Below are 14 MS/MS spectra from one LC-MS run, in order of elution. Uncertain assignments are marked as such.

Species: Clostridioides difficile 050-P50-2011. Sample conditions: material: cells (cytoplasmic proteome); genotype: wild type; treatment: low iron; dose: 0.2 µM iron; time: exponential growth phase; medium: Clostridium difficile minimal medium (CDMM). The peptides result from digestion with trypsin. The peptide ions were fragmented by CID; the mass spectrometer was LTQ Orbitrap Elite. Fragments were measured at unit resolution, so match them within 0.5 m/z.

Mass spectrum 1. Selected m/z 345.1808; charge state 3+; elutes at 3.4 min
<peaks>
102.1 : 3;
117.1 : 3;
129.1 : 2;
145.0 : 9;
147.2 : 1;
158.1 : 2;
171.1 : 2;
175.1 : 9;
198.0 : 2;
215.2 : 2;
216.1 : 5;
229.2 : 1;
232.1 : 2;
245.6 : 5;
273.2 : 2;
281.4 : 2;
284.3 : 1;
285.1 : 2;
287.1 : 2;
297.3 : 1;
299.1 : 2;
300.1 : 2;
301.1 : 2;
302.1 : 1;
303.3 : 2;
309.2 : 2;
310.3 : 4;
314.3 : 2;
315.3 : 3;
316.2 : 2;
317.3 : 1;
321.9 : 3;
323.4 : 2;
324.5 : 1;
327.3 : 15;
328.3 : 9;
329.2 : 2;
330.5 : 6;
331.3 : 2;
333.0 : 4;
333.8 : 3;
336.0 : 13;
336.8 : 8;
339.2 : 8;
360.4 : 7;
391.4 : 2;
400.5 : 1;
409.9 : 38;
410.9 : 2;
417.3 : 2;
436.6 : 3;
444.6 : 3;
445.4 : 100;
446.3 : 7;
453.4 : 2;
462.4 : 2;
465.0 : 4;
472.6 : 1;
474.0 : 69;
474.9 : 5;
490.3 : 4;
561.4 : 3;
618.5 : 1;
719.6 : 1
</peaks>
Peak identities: y4+ at 490.3, y5++ at 303.3, y6++ at 360.4, y7++ at 409.9, y8++ at 445.4, y9++ at 474.0, b2+ at 145.0, b3+ at 216.1, b4+ at 315.3, b5++ at 215.2, a2+ at 117.1
Sequence: SGAVNDTNKK
Certainty: very high, 99%
Monoisotopic mass: 1032.5200 Da | Cleavages seen: 6 of 9

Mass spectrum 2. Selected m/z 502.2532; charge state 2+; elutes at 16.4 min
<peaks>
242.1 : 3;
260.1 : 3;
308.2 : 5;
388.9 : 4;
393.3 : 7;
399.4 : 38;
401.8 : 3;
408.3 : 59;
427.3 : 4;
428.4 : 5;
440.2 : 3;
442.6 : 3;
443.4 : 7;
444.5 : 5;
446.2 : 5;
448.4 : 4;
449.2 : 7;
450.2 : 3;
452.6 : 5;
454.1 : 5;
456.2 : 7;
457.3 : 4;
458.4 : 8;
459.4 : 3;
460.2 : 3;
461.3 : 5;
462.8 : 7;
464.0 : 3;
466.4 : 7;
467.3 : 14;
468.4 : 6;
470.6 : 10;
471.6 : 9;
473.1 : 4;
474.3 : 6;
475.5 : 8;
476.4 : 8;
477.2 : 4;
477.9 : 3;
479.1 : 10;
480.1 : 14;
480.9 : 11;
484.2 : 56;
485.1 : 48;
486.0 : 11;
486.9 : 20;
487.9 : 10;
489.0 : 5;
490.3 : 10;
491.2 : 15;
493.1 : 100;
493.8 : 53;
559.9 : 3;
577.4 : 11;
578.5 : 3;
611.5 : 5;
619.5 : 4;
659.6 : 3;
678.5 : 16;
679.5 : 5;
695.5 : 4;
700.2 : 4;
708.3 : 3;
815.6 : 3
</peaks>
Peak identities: y3+ at 393.3, y5+ at 577.4, y6+ at 678.5, y7+ at 815.6, y7++ at 408.3, b4+ at 427.3, b6+ at 611.5, b3-H2O+ at 308.2, precursor-H2O++ at 493.1, y5+ iso1 at 578.5, y6+ iso1 at 679.5
Sequence: TSHTAIMSR
Certainty: high, 85%
Monoisotopic mass: 1002.4917 Da | Cleavages seen: 4 of 8

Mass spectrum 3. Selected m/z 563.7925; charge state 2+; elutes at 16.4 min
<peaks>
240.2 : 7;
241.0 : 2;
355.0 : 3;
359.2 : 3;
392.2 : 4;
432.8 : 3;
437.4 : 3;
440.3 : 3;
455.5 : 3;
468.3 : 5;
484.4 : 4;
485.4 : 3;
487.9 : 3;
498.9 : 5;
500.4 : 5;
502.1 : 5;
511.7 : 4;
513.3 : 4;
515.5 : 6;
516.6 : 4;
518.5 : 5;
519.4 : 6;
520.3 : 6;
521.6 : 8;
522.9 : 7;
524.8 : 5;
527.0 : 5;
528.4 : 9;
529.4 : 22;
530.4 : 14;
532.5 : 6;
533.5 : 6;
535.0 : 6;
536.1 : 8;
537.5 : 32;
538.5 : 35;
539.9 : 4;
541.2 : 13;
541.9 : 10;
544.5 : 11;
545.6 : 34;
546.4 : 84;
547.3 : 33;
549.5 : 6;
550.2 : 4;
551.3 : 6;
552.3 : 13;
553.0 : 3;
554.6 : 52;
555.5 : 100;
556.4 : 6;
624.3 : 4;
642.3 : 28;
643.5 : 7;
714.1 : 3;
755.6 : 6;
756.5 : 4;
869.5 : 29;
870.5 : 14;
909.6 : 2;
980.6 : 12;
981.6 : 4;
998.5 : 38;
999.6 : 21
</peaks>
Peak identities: y4+ at 392.2, y6+ at 642.3, y7+ at 755.6, y8+ at 869.5, y9+ at 998.5, b4+ at 485.4, b8+ at 909.6, b9+ at 980.6, y6-H2O+ at 624.3, b2-H2O+ at 240.2, b4-NH3+ at 468.3, precursor-H2O++ at 554.6, y6+ iso1 at 643.5, y7+ iso1 at 756.5, y8+ iso1 at 870.5, y9+ iso1 at 999.6
Sequence: KENISYSSAK
Certainty: very high, 99%
Monoisotopic mass: 1125.5666 Da | Cleavages seen: 7 of 9

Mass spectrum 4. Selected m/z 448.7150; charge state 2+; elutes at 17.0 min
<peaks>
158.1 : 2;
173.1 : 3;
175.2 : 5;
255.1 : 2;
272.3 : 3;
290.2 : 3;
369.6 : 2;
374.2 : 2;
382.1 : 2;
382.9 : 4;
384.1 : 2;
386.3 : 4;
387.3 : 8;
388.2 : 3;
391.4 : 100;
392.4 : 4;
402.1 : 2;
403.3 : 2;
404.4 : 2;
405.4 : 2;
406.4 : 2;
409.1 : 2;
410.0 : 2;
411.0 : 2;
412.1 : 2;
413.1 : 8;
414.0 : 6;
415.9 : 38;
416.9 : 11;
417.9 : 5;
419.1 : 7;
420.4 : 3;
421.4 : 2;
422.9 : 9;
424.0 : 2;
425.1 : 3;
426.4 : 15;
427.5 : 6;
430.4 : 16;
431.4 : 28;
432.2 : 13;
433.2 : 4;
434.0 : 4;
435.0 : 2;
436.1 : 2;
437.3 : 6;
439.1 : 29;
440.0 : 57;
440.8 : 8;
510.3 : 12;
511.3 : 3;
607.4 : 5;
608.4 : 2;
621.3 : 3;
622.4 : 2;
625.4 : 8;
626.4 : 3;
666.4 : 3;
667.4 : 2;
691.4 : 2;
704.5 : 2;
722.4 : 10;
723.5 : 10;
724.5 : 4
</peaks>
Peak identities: y1+ at 175.2, y4+ at 510.3, y5+ at 625.4, y6++ at 391.4, b2+ at 272.3, b3+ at 387.3, b5+ at 621.3, b6+ at 722.4, b2-NH3+ at 255.1, precursor-H2O++ at 440.0, b3+ iso1 at 388.2, y4+ iso1 at 511.3, y5+ iso1 at 626.4
Sequence: DRDSFTR
Certainty: very high, 99%
Monoisotopic mass: 895.4148 Da | Cleavages seen: 5 of 6

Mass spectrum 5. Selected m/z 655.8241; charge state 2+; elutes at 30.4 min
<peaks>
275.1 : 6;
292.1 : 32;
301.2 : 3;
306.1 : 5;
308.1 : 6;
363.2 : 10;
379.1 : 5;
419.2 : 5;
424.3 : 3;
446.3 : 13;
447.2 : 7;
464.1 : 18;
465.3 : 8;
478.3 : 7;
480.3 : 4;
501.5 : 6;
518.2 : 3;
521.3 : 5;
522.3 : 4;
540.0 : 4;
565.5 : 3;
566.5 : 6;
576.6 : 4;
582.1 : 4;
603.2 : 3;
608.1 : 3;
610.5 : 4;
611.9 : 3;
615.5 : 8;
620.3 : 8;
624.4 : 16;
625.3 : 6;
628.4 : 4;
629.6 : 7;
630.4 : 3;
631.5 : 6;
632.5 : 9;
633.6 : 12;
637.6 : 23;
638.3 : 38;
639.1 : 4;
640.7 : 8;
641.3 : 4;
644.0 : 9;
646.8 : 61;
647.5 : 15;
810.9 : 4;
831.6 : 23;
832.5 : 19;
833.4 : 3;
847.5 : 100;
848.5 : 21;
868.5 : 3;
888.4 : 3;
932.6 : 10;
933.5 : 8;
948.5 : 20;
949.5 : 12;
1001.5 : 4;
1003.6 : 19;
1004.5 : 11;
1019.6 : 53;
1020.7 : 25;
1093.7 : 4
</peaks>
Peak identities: y5+ at 521.3, y8+ at 847.5, y9+ at 948.5, y10+ at 1019.6, b2+ at 292.1, b3+ at 363.2, b10+ at 1093.7, y10-H2O+ at 1001.5, b2-NH3+ at 275.1, b4-H2O+ or y4-H2O+ at 446.3, b4+ or y4+ at 464.1, precursor-H2O++ at 646.8, y8+ iso1 at 848.5, y9+ iso1 at 949.5, y10+ iso1 at 1020.7
Sequence: YQATPTQGM[+15.9949]VAK
Certainty: very high, 99%
Monoisotopic mass: 1309.6336 Da | Cleavages seen: 5 of 11

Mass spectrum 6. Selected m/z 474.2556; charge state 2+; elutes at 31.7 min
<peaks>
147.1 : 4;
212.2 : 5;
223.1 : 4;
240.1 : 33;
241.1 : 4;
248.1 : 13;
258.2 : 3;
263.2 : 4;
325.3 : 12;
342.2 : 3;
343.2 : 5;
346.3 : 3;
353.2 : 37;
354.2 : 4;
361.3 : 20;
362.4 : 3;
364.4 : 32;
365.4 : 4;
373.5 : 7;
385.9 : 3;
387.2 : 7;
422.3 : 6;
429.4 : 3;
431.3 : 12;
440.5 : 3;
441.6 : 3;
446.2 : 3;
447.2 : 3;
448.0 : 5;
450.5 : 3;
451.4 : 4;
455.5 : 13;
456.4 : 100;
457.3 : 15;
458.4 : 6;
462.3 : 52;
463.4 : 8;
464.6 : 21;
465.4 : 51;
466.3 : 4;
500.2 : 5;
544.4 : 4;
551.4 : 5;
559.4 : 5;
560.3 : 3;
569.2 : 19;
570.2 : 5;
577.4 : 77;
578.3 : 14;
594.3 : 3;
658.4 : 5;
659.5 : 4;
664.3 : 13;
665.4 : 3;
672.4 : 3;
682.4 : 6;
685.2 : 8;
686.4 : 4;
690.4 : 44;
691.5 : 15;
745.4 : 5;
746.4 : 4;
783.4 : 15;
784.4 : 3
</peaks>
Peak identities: y1+ at 147.1, y2+ at 248.1, y3+ at 361.3, y4+ at 462.3, y5+ at 577.4, y6+ at 690.4, b2+ at 258.2, b2-H2O+ at 240.1, b3-H2O+ at 353.2, b5-H2O+ at 569.2, b6-H2O+ at 682.4, b7-H2O+ at 783.4, precursor-H2O++ at 465.4, y3+ iso1 at 362.4, y4+ iso1 at 463.4, y5+ iso1 at 578.3, y6+ iso1 at 691.5
Sequence: EQLDTLTK
Certainty: very high, 99%
Monoisotopic mass: 946.4971 Da | Cleavages seen: 6 of 7

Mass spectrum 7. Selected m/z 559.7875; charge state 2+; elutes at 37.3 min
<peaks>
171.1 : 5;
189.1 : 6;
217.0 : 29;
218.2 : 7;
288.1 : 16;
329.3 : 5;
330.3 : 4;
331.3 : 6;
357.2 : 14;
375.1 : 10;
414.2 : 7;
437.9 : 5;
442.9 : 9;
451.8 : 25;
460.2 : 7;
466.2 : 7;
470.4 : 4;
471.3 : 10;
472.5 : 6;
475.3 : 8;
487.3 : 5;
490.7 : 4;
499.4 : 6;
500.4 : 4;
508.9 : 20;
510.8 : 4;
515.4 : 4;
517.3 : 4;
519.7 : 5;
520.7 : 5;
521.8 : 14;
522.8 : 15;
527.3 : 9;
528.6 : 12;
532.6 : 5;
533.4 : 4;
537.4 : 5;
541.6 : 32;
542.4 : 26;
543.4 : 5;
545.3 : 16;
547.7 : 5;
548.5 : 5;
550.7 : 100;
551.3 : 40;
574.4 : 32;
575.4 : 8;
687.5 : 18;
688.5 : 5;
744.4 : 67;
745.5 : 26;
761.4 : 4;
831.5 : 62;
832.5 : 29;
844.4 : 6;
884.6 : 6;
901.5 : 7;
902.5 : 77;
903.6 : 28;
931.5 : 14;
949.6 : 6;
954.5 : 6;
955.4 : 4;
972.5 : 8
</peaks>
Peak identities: y2+ at 218.2, y3+ at 331.3, y4+ at 460.2, y5+ at 574.4, y6+ at 687.5, y7+ at 744.4, y8+ at 831.5, y9+ at 902.5, y9++ at 451.8, b2+ at 217.0, b3+ at 288.1, b4+ at 375.1, b6+ at 545.3, b9+ at 901.5, b10+ at 972.5, y9-H2O++ at 442.9, b4-H2O+ at 357.2, b5-H2O+ at 414.2, b6-H2O+ at 527.3, b10-H2O+ at 954.5, a2+ at 189.1, a6+ at 517.3, precursor-H2O++ at 550.7, y5+ iso1 at 575.4, y6+ iso1 at 688.5, y7+ iso1 at 745.5, y8+ iso1 at 832.5, y9+ iso1 at 903.6
Sequence: TDASGLNELAK
Certainty: very high, 99%
Monoisotopic mass: 1117.5615 Da | Cleavages seen: 9 of 10

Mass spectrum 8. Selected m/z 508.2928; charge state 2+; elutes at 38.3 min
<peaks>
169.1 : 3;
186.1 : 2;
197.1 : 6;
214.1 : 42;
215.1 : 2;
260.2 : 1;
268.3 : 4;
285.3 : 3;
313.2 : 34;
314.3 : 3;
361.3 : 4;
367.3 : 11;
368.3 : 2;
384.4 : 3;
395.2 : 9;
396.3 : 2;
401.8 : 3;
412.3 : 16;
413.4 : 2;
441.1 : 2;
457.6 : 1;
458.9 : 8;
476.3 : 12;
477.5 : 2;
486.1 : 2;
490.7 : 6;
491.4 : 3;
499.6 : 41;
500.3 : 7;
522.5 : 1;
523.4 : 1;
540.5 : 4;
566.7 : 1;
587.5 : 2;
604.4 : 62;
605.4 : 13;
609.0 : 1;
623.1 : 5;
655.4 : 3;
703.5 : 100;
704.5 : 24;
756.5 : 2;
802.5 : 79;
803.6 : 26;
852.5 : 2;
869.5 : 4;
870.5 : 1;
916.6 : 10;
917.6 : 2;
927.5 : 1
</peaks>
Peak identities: y2+ at 260.2, y3+ at 361.3, y4+ at 476.3, y5+ at 604.4, y6+ at 703.5, y7+ at 802.5, y7++ at 401.8, y8+ at 916.6, y8++ at 458.9, b2+ at 214.1, b3+ at 313.2, b4+ at 412.3, b5+ at 540.5, b6+ at 655.4, b7+ at 756.5, b8+ at 869.5, y5-NH3+ at 587.5, b2-NH3+ at 197.1, b4-NH3+ at 395.2, b5-NH3+ at 523.4, b8-NH3+ at 852.5, a2+ at 186.1, a3+ at 285.3, a4+ at 384.4, precursor-H2O++ at 499.6, b4-NH3+ iso1 at 396.3, b4+ iso1 at 413.4, y5+ iso1 at 605.4, y6+ iso1 at 704.5, y7+ iso1 at 803.6, b8+ iso1 at 870.5, y8+ iso1 at 917.6
Sequence: VNVVQDTLK
Certainty: very high, 99%
Monoisotopic mass: 1014.5710 Da | Cleavages seen: 8 of 8

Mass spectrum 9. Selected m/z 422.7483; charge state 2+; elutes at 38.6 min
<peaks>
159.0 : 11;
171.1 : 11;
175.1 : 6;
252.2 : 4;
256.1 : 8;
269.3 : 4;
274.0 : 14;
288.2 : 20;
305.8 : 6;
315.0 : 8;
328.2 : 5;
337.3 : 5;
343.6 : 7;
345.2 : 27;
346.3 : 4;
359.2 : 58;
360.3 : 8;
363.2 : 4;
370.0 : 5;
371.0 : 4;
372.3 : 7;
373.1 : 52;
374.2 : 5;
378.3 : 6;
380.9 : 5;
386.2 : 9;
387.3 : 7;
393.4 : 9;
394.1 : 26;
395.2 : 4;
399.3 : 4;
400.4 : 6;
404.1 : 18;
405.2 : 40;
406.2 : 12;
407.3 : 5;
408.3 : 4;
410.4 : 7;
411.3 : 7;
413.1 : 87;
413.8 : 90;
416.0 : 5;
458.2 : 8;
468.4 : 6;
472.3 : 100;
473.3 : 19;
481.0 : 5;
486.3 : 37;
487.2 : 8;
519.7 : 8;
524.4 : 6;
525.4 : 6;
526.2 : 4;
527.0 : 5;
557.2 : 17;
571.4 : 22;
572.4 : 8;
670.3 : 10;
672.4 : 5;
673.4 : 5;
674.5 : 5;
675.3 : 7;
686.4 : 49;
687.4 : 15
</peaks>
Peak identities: y1+ at 175.1, y2+ at 288.2, y3+ at 359.2, y4+ at 472.3, y5+ at 571.4, y6+ at 686.4, b2+ at 159.0, b3+ at 274.0, b4+ at 373.1, b5+ at 486.3, b6+ at 557.2, b7+ at 670.3, b3-H2O+ at 256.1, a4+ at 345.2, a5+ at 458.2, precursor-H2O++ at 413.8, y3+ iso1 at 360.3, b4+ iso1 at 374.2, y4+ iso1 at 473.3, b5+ iso1 at 487.2, y5+ iso1 at 572.4, y6+ iso1 at 687.4
Sequence: ASDVLAIR
Certainty: very high, 99%
Monoisotopic mass: 843.4814 Da | Cleavages seen: 6 of 7 | Protein match: Pyruvate kinase (pyk, A0AB74R186) | Protein positions: 199-206

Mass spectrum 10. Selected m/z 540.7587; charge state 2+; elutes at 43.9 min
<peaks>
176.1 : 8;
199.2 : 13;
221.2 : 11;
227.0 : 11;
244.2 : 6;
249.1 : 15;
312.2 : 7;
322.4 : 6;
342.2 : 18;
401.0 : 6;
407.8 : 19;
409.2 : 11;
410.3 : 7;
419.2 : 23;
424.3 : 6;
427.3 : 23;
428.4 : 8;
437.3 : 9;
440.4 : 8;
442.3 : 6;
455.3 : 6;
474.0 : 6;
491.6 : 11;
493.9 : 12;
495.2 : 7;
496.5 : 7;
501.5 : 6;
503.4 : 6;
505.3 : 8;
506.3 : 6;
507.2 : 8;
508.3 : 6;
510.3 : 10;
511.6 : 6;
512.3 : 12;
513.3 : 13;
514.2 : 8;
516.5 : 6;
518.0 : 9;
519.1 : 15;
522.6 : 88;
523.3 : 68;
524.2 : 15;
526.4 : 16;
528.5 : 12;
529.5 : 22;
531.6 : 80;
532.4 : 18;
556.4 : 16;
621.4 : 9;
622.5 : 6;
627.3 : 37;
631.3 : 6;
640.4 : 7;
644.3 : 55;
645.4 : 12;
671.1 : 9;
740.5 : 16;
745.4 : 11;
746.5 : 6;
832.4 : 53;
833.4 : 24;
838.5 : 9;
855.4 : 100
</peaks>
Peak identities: y5+ at 644.3, y6+ at 745.4, y7+ at 832.4, b2+ at 249.1, b4+ at 437.3, y5-NH3+ at 627.3, b4-H2O+ at 419.2, a2+ at 221.2, precursor-H2O++ at 531.6, y5+ iso1 at 645.4, y6+ iso1 at 746.5, y7+ iso1 at 833.4
Sequence: FTSTPWEGR
Certainty: high, 90%
Monoisotopic mass: 1079.5036 Da | Cleavages seen: 3 of 8 | Protein match: Isoleucine--tRNA ligase (ileS, A0A9X8WQD8) | Protein positions: 350-358

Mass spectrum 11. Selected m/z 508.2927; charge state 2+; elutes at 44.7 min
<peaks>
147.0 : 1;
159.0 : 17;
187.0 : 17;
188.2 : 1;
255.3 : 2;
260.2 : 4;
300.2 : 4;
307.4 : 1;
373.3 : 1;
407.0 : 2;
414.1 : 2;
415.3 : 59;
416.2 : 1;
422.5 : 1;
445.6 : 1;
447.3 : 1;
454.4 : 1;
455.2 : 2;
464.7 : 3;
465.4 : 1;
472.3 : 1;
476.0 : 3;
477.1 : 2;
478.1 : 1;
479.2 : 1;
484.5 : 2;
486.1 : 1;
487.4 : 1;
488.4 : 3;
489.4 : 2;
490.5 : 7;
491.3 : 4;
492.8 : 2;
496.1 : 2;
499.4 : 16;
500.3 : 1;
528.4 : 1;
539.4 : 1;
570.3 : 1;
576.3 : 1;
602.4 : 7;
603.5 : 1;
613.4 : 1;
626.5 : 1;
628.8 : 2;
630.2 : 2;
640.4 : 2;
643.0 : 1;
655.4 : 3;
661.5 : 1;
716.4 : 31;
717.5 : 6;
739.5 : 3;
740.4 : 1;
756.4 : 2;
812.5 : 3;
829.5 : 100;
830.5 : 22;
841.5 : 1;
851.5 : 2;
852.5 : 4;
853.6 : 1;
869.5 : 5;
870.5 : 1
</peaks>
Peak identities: y2+ at 260.2, y4+ at 488.4, y5+ at 602.4, y6+ at 716.4, y7+ at 829.5, y7++ at 415.3, y8++ at 464.7, b2+ at 187.0, b3+ at 300.2, b7+ at 756.4, b8+ at 869.5, y7-NH3+ at 812.5, b7-NH3+ at 739.5, b8-H2O+ at 851.5, b8-NH3+ at 852.5, a2+ at 159.0, precursor-H2O++ at 499.4, y5+ iso1 at 603.5, y6+ iso1 at 717.5, b7-NH3+ iso1 at 740.4, y7+ iso1 at 830.5, b8-NH3+ iso1 at 853.6, b8+ iso1 at 870.5
Sequence: SVLNNDIIK
Certainty: very high, 99%
Monoisotopic mass: 1014.5710 Da | Cleavages seen: 7 of 8

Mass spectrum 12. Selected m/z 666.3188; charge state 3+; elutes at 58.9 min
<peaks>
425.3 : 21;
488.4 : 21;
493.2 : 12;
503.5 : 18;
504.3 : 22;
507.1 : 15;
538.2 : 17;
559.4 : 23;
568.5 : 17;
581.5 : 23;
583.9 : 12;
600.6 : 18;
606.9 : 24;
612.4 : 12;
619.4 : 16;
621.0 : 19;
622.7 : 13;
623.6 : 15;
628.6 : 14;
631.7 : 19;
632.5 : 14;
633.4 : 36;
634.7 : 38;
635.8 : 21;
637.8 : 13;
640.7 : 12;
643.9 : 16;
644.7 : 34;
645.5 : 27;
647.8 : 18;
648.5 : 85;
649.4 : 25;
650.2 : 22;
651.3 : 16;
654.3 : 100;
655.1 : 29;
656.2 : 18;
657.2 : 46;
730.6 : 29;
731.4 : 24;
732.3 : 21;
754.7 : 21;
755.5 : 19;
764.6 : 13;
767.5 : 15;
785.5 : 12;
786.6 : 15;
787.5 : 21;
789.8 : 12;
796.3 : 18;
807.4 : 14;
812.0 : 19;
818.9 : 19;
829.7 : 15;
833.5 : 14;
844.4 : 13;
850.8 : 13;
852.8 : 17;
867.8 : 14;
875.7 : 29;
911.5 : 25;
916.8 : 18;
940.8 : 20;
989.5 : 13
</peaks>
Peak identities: y3+ at 425.3, y4+ at 538.2, y6+ at 796.3, y7+ at 911.5, y10++ at 606.9, y13++ at 764.6, b7+ at 785.5, b13++ at 730.6
Sequence: EKLVESVAETDEELMM[+15.9949]K
Certainty: low, 55%
Could also be: EKLVESVAETDEELM[+15.9949]MK - very low, 35%
Same sequence; the site is what is uncertain.
Protein match: Elongation factor G (fusA, Q18CF4) | Protein positions: 212-228

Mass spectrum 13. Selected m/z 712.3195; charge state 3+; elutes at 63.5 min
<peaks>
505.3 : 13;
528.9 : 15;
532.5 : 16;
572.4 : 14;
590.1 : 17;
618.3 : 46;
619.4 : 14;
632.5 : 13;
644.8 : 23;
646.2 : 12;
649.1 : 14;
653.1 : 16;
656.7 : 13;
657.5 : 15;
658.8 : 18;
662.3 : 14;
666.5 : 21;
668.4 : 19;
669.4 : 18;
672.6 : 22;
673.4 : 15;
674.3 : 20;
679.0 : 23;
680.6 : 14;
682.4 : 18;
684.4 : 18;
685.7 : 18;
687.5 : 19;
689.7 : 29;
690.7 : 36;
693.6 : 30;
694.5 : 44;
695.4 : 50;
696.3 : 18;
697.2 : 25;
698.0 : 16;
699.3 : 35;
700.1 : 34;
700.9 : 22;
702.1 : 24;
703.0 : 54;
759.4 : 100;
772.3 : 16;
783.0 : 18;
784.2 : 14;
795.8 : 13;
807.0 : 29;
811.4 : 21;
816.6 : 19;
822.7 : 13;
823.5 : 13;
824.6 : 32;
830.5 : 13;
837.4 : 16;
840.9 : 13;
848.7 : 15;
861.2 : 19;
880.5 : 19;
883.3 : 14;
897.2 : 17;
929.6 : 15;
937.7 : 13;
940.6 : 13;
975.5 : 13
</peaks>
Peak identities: y5+ at 695.4, y6+ at 824.6, y12++ at 759.4, b4+ at 505.3, b5+ at 618.3, b5+ iso1 at 619.4, y5+ iso1 at 696.3
Sequence: FDELITENADYEYEVER
Certainty: high, 90%
Monoisotopic mass: 2133.9379 Da | Cleavages seen: 4 of 16

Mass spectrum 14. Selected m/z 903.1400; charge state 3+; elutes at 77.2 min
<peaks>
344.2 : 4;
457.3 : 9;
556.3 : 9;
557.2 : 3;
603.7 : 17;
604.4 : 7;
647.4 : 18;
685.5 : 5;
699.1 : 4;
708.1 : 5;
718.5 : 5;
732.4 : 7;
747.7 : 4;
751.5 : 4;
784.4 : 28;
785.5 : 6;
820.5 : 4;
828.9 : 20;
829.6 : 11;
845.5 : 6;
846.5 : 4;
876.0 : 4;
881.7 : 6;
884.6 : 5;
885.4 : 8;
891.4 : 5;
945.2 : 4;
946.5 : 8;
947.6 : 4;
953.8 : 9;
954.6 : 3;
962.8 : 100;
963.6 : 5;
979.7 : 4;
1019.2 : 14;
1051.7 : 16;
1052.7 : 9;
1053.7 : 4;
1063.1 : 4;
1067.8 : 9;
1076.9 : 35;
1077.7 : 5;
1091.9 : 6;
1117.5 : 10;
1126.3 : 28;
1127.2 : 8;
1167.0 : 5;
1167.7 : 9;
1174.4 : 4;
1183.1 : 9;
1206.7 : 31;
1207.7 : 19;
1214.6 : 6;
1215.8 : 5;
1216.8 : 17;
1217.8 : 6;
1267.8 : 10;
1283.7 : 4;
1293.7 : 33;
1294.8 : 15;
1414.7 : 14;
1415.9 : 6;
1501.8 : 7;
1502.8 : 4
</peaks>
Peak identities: y6+ at 732.4, y7+ at 845.5, y8+ at 946.5, y10+ at 1206.7, y11+ at 1293.7, y11++ at 647.4, y13++ at 747.7, y14++ at 828.9, y17++ at 962.8, y18++ at 1019.2, y19++ at 1076.9, y20++ at 1126.3, y21++ at 1183.1, b3+ at 344.2, b4+ at 457.3, b5+ at 556.3, b7+ at 784.4, b10+ at 1051.7, b11+ at 1214.6, b13+ at 1414.7, b13++ at 708.1, b14+ at 1501.8, b14++ at 751.5, b22++ at 1216.8, y17-H2O++ at 953.8, y19-H2O++ at 1067.8, b12-H2O+ at 1283.7, b18-H2O++ at 979.7, b20++ or y20-H2O++ at 1117.5, b5+ iso1 at 557.2, b7+ iso1 at 785.5, y7+ iso1 at 846.5, y8+ iso1 at 947.6, b10+ iso1 at 1052.7, y10+ iso1 at 1207.7, b11+ iso1 at 1215.8, y11+ iso1 at 1294.8, b13+ iso1 at 1415.9, b14+ iso1 at 1502.8
Sequence: DVEIVDLPGIYSLSPYTLEEVVTR
Certainty: very high, 99%
Monoisotopic mass: 2706.4004 Da | Cleavages seen: 13 of 23